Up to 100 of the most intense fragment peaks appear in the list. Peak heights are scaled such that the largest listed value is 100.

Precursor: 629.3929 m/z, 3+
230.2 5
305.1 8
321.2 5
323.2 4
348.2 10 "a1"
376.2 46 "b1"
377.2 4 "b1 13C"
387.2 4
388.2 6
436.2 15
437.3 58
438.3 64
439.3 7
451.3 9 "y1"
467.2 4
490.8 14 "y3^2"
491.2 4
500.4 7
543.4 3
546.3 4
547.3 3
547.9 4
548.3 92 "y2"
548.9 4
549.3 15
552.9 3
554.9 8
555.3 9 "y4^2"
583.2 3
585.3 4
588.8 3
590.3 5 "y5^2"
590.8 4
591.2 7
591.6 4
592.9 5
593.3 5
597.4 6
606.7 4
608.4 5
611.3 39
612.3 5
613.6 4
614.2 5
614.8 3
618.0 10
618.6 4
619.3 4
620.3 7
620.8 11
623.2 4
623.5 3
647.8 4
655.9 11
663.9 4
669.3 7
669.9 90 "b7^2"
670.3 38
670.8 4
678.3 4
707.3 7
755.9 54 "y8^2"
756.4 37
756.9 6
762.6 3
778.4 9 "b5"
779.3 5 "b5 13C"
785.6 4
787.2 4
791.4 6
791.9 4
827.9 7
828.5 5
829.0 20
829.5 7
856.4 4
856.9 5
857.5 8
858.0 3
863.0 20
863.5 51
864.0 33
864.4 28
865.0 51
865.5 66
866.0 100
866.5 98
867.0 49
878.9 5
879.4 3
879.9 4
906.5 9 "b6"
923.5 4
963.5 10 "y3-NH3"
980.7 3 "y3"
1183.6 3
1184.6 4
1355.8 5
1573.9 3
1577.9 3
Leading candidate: [TMTpro]-APSFAQK[TMTpro]PK[TMTpro] (0.99)
Formula: C69[13C]21H147N15[15N]6O21
Mass error: -2.0 ppm
Share of listed intensity explained: 25%
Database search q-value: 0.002
Source protein: Cyclin-G-associated kinase (GAK, O14976)
Taxon: Homo sapiens
Measured neutral mass: 1885.157 Da
Order taken from the database: P2-F4

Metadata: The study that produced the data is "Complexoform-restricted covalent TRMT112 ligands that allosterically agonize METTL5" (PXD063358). The sample is from Homo sapiens. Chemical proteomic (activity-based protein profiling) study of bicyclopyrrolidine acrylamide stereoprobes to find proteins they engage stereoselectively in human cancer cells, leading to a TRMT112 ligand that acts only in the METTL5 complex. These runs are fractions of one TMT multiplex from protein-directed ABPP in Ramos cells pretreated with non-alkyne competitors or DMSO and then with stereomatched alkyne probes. Sample details: strain: Ramos; material: cells; extract: streptavidin enrichment of probe-labelled proteins (protein-directed ABPP); method: TMT multiplex, MS3, Orbitrap; multiplexed conditions: DMSO or competitors FWG-1A, FWG-1B, FWG-2A, FWG-2B (50 µM, 3 h) followed by alkyne probes FWG-3A, FWG-3B, FWG-4A, FWG-4B (10 µM, 1 h); fraction: 01. The enzyme used for digestion was trypsin. Fragmentation = CID. Fragments were measured at unit resolution, so match them within 0.5 m/z.